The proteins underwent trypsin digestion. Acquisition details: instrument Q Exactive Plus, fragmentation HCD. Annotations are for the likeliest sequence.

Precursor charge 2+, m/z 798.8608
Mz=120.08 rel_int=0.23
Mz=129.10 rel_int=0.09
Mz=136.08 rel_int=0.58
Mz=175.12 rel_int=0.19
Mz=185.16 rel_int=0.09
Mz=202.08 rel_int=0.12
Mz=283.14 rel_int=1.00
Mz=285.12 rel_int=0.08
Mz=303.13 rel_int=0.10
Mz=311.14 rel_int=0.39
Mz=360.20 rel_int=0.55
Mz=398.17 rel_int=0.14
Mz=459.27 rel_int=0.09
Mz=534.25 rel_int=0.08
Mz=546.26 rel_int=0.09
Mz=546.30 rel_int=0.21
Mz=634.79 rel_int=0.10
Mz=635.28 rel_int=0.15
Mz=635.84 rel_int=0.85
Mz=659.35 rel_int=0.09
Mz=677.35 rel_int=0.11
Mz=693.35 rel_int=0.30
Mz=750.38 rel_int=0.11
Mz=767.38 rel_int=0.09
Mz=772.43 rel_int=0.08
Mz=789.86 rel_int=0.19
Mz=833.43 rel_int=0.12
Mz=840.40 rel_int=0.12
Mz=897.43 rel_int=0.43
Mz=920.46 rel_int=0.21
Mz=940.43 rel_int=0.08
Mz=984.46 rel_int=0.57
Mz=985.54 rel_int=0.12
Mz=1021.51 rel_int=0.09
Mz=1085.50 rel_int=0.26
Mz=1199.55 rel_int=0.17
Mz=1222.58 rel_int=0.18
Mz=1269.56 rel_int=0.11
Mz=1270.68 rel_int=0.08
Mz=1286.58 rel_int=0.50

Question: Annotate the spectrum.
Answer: y1+ at 175.12, y3+ at 360.20, y4+ at 459.27, y5+ at 546.30, y7+ at 840.40, y8+ at 897.43, y9+ at 984.46, y10+ at 1085.50, y11+ at 1199.55, y12+ at 1286.58, b2+ at 311.14, b3+ at 398.17, y8-CH4SO+ at 833.43, y9-CH4SO+ at 920.46, y10-CH4SO+ at 1021.51, y10-H2O++ at 534.25, y12-CH4SO+ at 1222.58, y12-NH3+ at 1269.56, y12-H2O++ at 634.79, y12-NH3++ at 635.28, a2+ at 283.14, internal SN at 202.08, internal SNT-H2O at 285.12, internal SNT at 303.13, imm F at 120.08, imm Y at 136.08

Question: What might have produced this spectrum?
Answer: {"YFSNTSGFM(+15.99)SVGQR": "99%"}
Likely also present: VIDPDTGKLLGANER, charge 2, m/z 799.43; its peaks: y5+ at 546.26, y6+ at 659.35, y7+ at 772.43, y12+ at 1270.68